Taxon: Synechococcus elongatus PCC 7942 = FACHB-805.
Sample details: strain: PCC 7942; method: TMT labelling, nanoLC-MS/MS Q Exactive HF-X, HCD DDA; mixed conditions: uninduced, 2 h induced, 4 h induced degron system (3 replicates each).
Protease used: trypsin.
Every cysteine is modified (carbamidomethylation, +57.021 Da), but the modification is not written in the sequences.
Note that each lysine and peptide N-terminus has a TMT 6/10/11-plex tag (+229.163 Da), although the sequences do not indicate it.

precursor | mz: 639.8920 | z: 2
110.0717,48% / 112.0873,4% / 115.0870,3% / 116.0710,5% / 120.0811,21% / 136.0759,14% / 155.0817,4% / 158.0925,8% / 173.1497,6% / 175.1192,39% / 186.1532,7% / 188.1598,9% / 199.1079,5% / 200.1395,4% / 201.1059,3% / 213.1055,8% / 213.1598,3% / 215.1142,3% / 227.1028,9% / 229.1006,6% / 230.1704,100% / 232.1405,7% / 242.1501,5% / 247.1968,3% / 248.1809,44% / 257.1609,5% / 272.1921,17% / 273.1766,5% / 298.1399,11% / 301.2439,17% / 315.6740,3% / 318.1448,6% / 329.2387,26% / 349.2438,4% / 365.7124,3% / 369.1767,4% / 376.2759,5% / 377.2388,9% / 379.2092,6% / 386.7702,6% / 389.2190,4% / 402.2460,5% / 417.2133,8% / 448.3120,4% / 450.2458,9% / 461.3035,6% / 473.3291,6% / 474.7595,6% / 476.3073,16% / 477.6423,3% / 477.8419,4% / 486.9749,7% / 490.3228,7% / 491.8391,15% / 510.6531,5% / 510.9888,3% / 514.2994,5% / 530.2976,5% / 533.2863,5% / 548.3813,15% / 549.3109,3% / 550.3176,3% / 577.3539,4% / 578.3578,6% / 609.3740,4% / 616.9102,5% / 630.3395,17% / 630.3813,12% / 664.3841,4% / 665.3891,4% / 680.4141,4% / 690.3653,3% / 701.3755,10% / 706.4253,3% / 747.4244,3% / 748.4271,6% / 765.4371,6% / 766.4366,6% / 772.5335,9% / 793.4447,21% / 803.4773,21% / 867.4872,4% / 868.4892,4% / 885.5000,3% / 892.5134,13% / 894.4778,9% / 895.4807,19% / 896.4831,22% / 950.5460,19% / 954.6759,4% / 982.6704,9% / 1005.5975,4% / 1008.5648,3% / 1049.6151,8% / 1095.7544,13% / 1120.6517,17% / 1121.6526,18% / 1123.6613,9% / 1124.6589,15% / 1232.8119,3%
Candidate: VFPGYVLVR, near certain
Mods: only the fixed ones
Calculated mass: 1277.7699 Da
Precursor mass error: -0.3 ppm
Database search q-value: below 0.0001
Precursor neutral mass: 1277.769 Da
Residues whose order the peaks leave open: none
Peak identities: 175.12 y1, 706.43 y6, 803.48 y7, 402.25 y7 2+, 950.55 y8, 329.24 b1, 476.31 b2, 630.38 b4, 793.44 b5, 892.51 b6, 1005.60 b7, 158.09 y1-NH3, 257.16 y2-NH3, 301.24 a1, 448.31 a2, 318.14 internal PGY, 417.21 internal PGYV, 530.30 internal PGYVL, 112.09 R-NH3 immonium, 120.08 F immonium, 136.08 Y immonium, 230.17 cleaved tag